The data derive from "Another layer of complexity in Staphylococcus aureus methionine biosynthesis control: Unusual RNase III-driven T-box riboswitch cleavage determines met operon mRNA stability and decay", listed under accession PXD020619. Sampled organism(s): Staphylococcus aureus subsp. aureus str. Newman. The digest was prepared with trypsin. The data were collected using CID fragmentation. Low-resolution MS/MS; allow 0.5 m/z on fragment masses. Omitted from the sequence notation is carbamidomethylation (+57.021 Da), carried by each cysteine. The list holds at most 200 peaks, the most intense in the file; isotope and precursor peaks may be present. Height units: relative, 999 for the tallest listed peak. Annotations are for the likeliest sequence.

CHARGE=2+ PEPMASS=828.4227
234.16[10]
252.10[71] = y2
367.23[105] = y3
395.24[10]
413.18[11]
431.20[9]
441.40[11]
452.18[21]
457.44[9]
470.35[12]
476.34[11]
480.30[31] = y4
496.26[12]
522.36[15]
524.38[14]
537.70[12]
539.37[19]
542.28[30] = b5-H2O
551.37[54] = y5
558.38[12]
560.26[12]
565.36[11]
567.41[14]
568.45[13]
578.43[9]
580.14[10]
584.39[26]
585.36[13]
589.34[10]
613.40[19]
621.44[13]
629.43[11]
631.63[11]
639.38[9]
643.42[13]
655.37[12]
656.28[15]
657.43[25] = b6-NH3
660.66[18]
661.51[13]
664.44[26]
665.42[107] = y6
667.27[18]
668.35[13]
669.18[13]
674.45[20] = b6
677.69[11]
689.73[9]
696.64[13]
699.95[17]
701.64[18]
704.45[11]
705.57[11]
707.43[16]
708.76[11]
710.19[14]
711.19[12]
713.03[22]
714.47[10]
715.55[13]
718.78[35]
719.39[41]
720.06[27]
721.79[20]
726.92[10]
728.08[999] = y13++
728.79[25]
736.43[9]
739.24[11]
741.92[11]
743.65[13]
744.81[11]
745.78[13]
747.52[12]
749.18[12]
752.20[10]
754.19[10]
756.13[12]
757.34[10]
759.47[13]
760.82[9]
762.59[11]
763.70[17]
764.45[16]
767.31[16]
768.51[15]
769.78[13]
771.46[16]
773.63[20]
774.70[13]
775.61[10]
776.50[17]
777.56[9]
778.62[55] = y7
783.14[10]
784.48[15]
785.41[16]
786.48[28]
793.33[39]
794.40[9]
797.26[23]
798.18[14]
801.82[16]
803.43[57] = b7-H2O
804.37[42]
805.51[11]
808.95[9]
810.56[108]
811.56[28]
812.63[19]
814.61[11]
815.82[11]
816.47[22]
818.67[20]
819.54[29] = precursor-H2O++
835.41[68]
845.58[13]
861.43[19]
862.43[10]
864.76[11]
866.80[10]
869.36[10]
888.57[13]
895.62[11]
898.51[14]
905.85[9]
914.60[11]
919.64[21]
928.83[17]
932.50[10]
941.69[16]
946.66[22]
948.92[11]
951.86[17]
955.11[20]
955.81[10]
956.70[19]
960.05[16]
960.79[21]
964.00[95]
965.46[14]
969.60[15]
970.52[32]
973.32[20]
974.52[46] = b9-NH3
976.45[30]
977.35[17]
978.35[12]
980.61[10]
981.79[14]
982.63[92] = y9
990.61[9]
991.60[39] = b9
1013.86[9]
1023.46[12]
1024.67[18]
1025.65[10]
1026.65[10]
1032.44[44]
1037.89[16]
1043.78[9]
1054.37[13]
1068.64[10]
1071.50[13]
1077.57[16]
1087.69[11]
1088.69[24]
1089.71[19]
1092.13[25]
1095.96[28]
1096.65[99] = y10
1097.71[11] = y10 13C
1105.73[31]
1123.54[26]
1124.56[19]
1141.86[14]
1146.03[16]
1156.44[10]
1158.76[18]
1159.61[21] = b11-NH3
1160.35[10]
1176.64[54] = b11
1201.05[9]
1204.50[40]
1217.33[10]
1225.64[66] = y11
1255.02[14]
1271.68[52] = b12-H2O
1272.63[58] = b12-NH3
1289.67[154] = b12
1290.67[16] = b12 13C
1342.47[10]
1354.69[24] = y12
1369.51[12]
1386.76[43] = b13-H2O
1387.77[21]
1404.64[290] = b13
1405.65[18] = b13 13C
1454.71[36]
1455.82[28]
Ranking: {"SLTEENFGLNAIDPK[+8.0142]": "confident"}
Calculated mass: 1654.8294 Da; Error: +0.9 ppm; Share of listed intensity explained: 48%; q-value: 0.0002; From protein: Uncharacterized protein (NWMN_0947, A0A0H3K7Y9); Taxon: Staphylococcus aureus; Order not shown by the fragments: S1-L2, F7-G8, P14-K15